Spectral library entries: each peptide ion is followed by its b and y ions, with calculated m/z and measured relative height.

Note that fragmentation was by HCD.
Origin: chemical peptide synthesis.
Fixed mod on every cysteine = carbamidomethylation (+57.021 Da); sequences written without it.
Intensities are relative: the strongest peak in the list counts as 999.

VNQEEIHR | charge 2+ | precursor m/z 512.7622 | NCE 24
175.119 220 y1
214.119 150 b2
406.206 297 y6++
463.228 999 y7++
554.305 165 y4
683.347 401 y5
811.406 829 y6

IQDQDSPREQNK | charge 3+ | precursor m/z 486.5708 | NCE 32
242.150 136 b2
261.156 116 y2
429.725 286 y7++
487.239 154 y8++
551.268 161 y9++
608.781 999 y10++
672.811 399 y11++
858.443 302 y7
973.470 235 y8

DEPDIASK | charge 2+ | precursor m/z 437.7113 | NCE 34
147.113 164 y1
234.145 294 y2
245.077 276 b2
305.182 409 y3
315.676 730 y6++
418.266 393 y4
533.293 397 y5
630.346 999 y6

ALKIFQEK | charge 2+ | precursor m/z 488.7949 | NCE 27
147.113 226 y1
185.128 210 b2
276.155 125 y2
313.223 88 b3
396.734 999 y6++
404.214 94 y3
415.742 7 b7++
426.307 224 b4
453.276 268 y7++
551.282 505 y4
573.376 62 b5
664.366 776 y5
701.434 55 b6
792.461 635 y6
830.477 76 b7
905.545 19 y7

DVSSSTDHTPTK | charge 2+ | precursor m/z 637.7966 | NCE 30
147.113 174 y1
215.103 587 b2
248.160 80 y2
302.135 125 b3
345.213 348 y3
443.717 86 y8++
446.261 151 y4
487.233 148 y9++
530.749 999 y10++
580.283 111 y11++
583.320 162 y5
698.347 87 y6
799.394 171 y7
829.332 109 b8
886.427 261 y8
930.380 164 b9
973.458 410 y9
1060.491 933 y10

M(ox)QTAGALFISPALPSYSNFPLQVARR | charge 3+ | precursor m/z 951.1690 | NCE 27
175.119 59 y1
276.101 700 b2
377.149 353 b3
420.264 25 y7++
448.186 133 b4
493.798 18 y8++
505.208 81 b5
550.820 4 y9++
576.245 179 b6
594.336 21 y10++
675.867 10 y11++
689.329 140 b7
719.383 12 y12++
742.468 4 y6
767.910 267 y13++
824.452 46 y14++
836.397 82 b8
839.521 12 y7
859.970 22 y15++
908.497 500 y16++
949.481 46 b9
952.013 999 y17++
986.589 7 y8
1008.555 716 y18++
1036.513 21 b10
1082.089 948 y19++
1138.631 646 y20++
1174.150 217 y21++
1202.660 739 y22++
1204.603 6 b12
1238.179 539 y23++
1288.703 501 y24++
1317.687 9 b13
1352.732 30 y25++
1437.760 9 y12
1534.812 15 y13

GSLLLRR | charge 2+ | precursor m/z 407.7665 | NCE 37
145.061 127 b2
175.119 999 y1
258.145 169 b3
279.198 154 y4++
331.220 62 y2
335.740 147 y5++
371.229 75 b4
379.256 118 y6++
444.304 133 y3
557.388 122 y4
640.414 64 b6
670.472 30 y5

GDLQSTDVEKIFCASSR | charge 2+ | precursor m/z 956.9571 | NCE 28
175.119 366 y1
286.140 181 b3
580.251 338 y5
727.319 607 y6
750.362 441 y13++
840.403 430 y7
870.933 999 y15++
928.446 192 y16++
968.498 295 y8
1097.541 671 y9
1196.609 377 y10
1311.636 363 y11
1412.684 265 y12
1499.716 616 y13

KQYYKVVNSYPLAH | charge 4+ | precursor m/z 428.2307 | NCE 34
156.077 999 y1
219.129 156 y4++
227.114 381 y2
257.161 24 b2
340.198 124 y3
405.729 28 b6++
420.224 60 b3
437.251 479 y4
455.263 26 b7++
512.285 15 b8++
555.801 15 b9++
583.287 83 b4
600.314 58 y5
711.382 33 b5
810.451 22 b6

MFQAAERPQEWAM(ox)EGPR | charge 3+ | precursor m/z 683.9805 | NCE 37
165.100 242 y3++
175.119 353 y1
272.172 93 y2
279.116 313 b2
329.193 999 y3
407.175 181 b3
458.236 227 y4
605.271 87 y5
676.308 211 y6
686.825 90 y11++
751.346 115 y12++
786.865 352 y13++
822.383 770 y14++
886.413 433 y15++
959.947 112 y16++
991.430 68 y8
1216.542 136 y10